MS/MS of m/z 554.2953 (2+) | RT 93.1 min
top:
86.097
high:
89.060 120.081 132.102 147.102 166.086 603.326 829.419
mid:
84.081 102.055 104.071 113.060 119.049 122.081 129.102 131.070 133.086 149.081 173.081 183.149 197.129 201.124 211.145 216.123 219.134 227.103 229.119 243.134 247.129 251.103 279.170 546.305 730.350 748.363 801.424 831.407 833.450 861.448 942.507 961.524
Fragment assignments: y1 at 166.086, y2 at 279.170, b4 at 546.305, b5 at 603.326, b7 at 829.419, b8 at 942.507, a7 at 801.424, internal PE at 227.103, internal EL at 243.134, L/I immonium at 86.097, E immonium at 102.055, F immonium at 120.081
Putative peptide: RELFGPELF (confidence 75%) or ERFLGPEIF (confidence 20%)
Another sequence also explains some of the peaks.
Precursor neutral mass: 1106.576 Da

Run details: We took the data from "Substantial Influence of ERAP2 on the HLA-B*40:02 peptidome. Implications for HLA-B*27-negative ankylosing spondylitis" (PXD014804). The sample was taken from Homo sapiens. No protease was used to prepare these peptides. For these measurements the instrument was Q Exactive and fragmentation was done by HCD.